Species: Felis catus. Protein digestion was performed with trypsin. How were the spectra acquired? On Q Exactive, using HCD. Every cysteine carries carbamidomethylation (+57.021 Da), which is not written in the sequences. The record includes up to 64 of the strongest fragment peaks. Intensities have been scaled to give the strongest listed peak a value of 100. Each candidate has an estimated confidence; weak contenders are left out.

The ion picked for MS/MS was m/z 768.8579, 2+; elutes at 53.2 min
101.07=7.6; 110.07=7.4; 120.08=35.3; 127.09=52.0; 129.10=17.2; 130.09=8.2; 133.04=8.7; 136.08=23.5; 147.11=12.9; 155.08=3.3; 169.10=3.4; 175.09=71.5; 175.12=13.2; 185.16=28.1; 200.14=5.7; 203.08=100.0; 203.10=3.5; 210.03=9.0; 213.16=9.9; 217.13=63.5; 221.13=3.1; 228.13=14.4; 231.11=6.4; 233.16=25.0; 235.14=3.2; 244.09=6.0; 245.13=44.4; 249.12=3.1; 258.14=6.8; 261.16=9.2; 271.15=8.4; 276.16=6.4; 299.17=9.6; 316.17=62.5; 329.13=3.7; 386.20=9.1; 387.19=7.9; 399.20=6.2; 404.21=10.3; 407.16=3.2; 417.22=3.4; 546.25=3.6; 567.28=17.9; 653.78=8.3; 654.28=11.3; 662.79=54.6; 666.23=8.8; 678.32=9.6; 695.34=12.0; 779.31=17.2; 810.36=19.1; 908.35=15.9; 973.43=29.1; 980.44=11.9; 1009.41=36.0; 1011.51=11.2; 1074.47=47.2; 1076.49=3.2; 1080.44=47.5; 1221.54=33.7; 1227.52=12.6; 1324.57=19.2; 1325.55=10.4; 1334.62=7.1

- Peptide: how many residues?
  It contains 12 residues.

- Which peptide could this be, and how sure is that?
  AMLFTYDQYQEK
Est. probability: 99%

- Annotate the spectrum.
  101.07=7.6 Imm-Q; 110.07=7.4 unassigned; 120.08=35.3 Imm-F; 127.09=52.0 unassigned; 129.10=17.2 y1-H2O; 130.09=8.2 y1-NH3; 133.04=8.7 unassigned; 136.08=23.5 Imm-Y; 147.11=12.9 y1; 155.08=3.3 unassigned; 169.10=3.4 unassigned; 175.09=71.5 a2; 175.12=13.2 unassigned; 185.16=28.1 unassigned; 200.14=5.7 unassigned; 203.08=100.0 b2; 203.10=3.5 unassigned; 210.03=9.0 unassigned; 213.16=9.9 unassigned; 217.13=63.5 unassigned; 221.13=3.1 int. FT-CO; 228.13=14.4 unassigned; 231.11=6.4 int. FT-H2O; 233.16=25.0 int. LF-CO; 235.14=3.2 unassigned; 244.09=6.0 int. DQ; 245.13=44.4 unassigned; 249.12=3.1 int. FT; 258.14=6.8 y2-H2O; 261.16=9.2 int. LF; 271.15=8.4 unassigned; 276.16=6.4 y2; 299.17=9.6 unassigned; 316.17=62.5 b3; 329.13=3.7 unassigned; 386.20=9.1 y3-H2O; 387.19=7.9 y3-NH3; 399.20=6.2 unassigned; 404.21=10.3 y3; 407.16=3.2 int. YDQ; 417.22=3.4 unassigned; 546.25=3.6 unassigned; 567.28=17.9 y4; 653.78=8.3 unassigned; 654.28=11.3 unassigned; 662.79=54.6 unassigned; 666.23=8.8 unassigned; 678.32=9.6 y5-NH3; 695.34=12.0 y5; 779.31=17.2 unassigned; 810.36=19.1 y6; 908.35=15.9 unassigned; 973.43=29.1 y7; 980.44=11.9 unassigned; 1009.41=36.0 unassigned; 1011.51=11.2 unassigned; 1074.47=47.2 y8; 1076.49=3.2 unassigned; 1080.44=47.5 unassigned; 1221.54=33.7 y9; 1227.52=12.6 unassigned; 1324.57=19.2 unassigned; 1325.55=10.4 unassigned; 1334.62=7.1 y10

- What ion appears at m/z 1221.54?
  m/z 1221.54 is labelled y9, which refers to the last 9 residues (FTYDQYQEK), charge 1+.